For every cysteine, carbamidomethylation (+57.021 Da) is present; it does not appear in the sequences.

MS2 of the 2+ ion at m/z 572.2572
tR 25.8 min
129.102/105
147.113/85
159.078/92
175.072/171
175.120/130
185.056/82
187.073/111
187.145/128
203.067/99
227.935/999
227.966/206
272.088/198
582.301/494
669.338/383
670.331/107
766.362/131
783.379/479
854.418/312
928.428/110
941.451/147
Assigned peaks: y4 (582.301), y6 (783.379), y5 (669.338), y7 (854.418), b3-H2O (272.088), a2 (175.072), y8 (941.451), y6-NH3 (766.362), y1 (175.120), b2 (203.067), internal SA (159.078), b2-H2O (185.056)
Interpretation: DSSANSPYFR
Confidence: 0.99
Runners-up: none in contention
Calculated mass: 1142.4993 Da; Explained intensity: 59%; Backbone bonds with an ion: 6 of 9; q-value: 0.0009; Protein match: Kynurenine/alpha-aminoadipate aminotransferase, mitochondrial (AADAT, G5BC26); Residues: 390-399

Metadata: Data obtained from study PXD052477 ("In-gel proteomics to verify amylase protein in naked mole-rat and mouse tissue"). The study's record names Mus musculus and Heterocephalus glaber. Recorded for this sample: extract: in-gel tryptic digest. The protease here was trypsin. Note that the data were acquired on Orbitrap Exploris 480 with HCD fragmentation.